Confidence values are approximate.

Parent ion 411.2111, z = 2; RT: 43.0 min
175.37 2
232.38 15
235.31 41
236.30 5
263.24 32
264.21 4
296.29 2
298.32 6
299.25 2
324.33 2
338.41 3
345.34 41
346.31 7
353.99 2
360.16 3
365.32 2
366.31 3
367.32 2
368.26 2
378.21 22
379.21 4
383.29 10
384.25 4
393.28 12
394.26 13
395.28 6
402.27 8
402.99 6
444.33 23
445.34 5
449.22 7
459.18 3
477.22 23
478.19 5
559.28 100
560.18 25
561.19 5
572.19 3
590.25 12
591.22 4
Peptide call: DFDVLGR
Est. probability: 0.99
Chemical formula: C36H56N10O12
Theoretical neutral mass: 820.4079 Da
Precursor mass error: -0.3 ppm
Explained intensity: 75%
Protein match: non-specific serine/threonine protein kinase (CHLRE_11g467568v5, A0A2K3D7A2)
Location: 27-33
Taxon: Chlamydomonas reinhardtii
Measured neutral mass: 820.408 Da
Stretches of unproven order: D1-F2, G6-R7
Ions assigned:
232.38: y2
235.31: a2
263.24: b2
345.34: y3
360.16: b3-H2O
378.21: b3
379.21: b3 isotope
444.33: y4
445.34: y4 isotope
459.18: b4-H2O
477.22: b4
478.19: b4 isotope
559.28: y5
560.18: y5 isotope
590.25: b5
591.22: b5 isotope

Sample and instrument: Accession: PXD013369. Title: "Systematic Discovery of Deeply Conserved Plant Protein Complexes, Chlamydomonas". Taxon: Chlamydomonas reinhardtii. The sample: run type: fraction series; material: whole cells; fraction: 50. The peptides come from proteins digested with trypsin. Precursors were fragmented using CID. Expect fragment mass errors of up to 0.5 m/z.